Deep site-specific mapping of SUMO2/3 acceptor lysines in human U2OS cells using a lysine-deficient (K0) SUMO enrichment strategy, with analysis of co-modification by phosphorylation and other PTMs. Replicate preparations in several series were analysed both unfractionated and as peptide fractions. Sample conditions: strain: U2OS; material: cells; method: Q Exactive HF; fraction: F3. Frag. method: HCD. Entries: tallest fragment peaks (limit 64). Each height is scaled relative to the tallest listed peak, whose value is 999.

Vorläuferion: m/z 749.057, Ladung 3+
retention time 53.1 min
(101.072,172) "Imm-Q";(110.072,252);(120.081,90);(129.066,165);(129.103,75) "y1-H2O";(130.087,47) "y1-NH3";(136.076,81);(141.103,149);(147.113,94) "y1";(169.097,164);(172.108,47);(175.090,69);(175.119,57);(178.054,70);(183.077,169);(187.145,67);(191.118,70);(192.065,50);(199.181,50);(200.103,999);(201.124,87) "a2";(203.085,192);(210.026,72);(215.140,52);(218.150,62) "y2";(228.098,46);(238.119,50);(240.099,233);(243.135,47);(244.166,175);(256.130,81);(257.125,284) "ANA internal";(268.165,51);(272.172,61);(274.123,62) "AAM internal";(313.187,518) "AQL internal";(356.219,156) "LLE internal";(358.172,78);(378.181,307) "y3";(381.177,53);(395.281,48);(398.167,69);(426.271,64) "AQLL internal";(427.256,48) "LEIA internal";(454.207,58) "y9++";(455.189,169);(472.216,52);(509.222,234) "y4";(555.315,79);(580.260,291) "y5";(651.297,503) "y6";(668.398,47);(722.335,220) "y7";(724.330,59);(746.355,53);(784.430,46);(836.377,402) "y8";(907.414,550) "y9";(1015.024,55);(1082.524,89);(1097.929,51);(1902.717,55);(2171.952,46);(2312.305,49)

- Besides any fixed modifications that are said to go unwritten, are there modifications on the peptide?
  Yes - carbamidomethylation on C19.

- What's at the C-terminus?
  K (lysine).

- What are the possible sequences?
  1. DLDKAQLLEIAKANAAAMC[+57.0215]AK	90%

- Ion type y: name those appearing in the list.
  y1, y2, y3, y4, y5, y6, y7, y8 and y9.

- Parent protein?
  Protein SON (SON, P18583), residues 2052 to 2072.

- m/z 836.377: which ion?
  The peak at m/z 836.377 is the ion y8, which here means the last 8 residues (NAAAMCAK), charge 1+.